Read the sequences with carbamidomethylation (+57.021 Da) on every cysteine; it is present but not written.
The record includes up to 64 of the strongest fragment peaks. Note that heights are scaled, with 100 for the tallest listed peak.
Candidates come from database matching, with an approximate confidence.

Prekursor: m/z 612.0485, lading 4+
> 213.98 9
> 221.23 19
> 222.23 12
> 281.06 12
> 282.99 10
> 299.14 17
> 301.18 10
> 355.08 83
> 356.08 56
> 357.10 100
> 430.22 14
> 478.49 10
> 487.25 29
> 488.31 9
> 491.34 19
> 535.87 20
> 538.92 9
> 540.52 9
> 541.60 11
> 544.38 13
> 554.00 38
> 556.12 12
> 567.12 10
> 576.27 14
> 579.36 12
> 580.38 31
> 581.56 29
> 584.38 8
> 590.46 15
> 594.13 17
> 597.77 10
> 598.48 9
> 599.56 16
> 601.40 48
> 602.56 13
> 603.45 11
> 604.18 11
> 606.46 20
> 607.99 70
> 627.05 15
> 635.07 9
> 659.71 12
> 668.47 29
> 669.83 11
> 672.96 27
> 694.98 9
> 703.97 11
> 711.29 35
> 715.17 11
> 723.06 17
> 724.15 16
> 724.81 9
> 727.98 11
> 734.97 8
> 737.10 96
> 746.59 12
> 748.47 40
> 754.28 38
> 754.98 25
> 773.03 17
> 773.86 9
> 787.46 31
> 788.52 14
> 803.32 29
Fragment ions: y4 544.38, y5 +G 601.40, y6 +W 787.46, y10^2+ 669.83, y16^3+ 711.29, y17^3+ +E 754.28, b4 430.22, b5 +H 567.12, b11^2+ 668.47, b12^2+ +H 737.10, y5-17 584.38, b9^2+ or b13^3+ 554.00, y5 13C 602.56, y6 13C 788.52
Leading candidate: GKEDHHHHEVEHWWGIRQK - secure, 99%
Modifications: none
Elemental formula: C109H153N37O29
Error: +0.6 ppm
Species: Caenorhabditis elegans
Order taken from the database: G1-K2, H6-E9, V10-E11, I16-K19

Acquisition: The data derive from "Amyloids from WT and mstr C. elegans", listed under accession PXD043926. Species sampled: Caenorhabditis elegans. The digest was prepared with trypsin. Note that the data were acquired on Orbitrap Fusion Lumos with HCD fragmentation. Fragment masses are of low resolution, good to about 0.5 m/z.